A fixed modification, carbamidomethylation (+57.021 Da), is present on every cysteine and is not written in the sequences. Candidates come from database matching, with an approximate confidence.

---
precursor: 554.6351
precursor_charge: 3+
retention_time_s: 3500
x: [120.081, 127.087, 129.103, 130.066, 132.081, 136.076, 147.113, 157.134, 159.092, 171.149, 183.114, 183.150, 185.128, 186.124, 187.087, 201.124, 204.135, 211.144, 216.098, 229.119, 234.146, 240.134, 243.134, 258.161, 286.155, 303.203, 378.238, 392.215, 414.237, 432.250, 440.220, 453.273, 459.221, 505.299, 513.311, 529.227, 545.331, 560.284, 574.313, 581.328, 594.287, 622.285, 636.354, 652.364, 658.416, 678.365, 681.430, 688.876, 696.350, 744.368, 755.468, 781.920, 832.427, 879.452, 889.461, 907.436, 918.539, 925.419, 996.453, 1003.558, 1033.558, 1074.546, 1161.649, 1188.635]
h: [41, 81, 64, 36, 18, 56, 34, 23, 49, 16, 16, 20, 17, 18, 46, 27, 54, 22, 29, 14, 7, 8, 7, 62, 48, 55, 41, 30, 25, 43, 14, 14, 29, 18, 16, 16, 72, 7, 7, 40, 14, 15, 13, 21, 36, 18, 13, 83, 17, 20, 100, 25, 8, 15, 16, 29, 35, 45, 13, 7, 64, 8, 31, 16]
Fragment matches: y1-H2O (129.103), Imm-Y (136.076), y1 (147.113), Imm-W (159.092), int PL-CO (183.150), y2-H2O (186.124), int EV-CO (201.124), y2 (204.135), int PL (211.144), int SQ (216.098), int EV (229.119), int IE (243.134), a2 (258.161), b2 (286.155), y3 (303.203), y7^2 (378.238), y4-H2O (414.237), y4 (432.250), int PLIE (453.273), int SQKD (459.221), y5 (545.331), y10^2 (581.328), y11-H2O^2 (636.354), y6 (658.416), y12^2 (688.876), b6 (744.368), y7 (755.468), y13^2 (781.920), b7 (907.436), y8 (918.539), y9 (1033.558), y10 (1161.649)
Candidate sequences:
  VWSQKDYPLIEVGK (almost certain)
Modified residues: none | Elemental formula: C78H120N18O22 | Share of listed intensity explained: 66% | Bond coverage: 12 of 13 | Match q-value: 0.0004 | Residues the ladder does not order: S3-Q4

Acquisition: enzyme=trypsin. Instrument = Q Exactive; fragmentation = HCD.